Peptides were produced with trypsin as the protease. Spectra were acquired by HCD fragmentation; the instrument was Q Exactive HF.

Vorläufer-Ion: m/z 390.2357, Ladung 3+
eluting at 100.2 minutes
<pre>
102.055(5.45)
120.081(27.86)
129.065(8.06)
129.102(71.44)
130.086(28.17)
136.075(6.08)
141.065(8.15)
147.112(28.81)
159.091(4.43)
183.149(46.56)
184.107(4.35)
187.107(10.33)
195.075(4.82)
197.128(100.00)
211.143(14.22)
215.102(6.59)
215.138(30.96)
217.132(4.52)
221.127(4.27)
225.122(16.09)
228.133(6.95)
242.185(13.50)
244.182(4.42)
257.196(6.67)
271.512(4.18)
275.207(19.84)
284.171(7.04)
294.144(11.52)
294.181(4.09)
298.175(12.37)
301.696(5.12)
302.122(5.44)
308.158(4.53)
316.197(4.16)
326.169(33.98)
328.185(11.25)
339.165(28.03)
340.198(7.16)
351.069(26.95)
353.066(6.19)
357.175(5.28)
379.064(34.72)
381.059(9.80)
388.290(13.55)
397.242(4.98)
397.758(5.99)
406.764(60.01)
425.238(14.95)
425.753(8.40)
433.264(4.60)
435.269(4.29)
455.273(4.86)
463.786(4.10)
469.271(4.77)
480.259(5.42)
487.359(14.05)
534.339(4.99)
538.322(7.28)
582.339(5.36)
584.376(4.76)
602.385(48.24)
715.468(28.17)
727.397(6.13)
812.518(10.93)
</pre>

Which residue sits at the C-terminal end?
Lysine (K)

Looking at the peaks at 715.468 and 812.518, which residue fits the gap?
They sit 97.050 apart, and that matches proline (P) (residue mass 97.053).

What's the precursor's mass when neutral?
The neutral mass is 1167.685 Da, from (m/z − 1.00728) × 3.

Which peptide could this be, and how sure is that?
ELNPLDVLKK
Posterior probability: 0.99

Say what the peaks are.
a1 102.055
y1-H2O 129.102
y1-NH3 130.086
y1 147.112
a2 215.138
b2-H2O 225.122
y4++ 244.182
y2-H2O 257.196
y7+++ 271.512
y2 275.207
y5++ 301.696
internal PLD 326.169
internal LDV 328.185
b3-H2O 339.165
b3 357.175
y3 388.290
y7-H2O++ 397.758
y7++ 406.764
internal PLDV 425.238
y8-NH3++ 455.273
y8++ 463.786
y4 487.359
internal PLDVL 538.322
y5-H2O 584.376
y5 602.385
y6 715.468
y7 812.518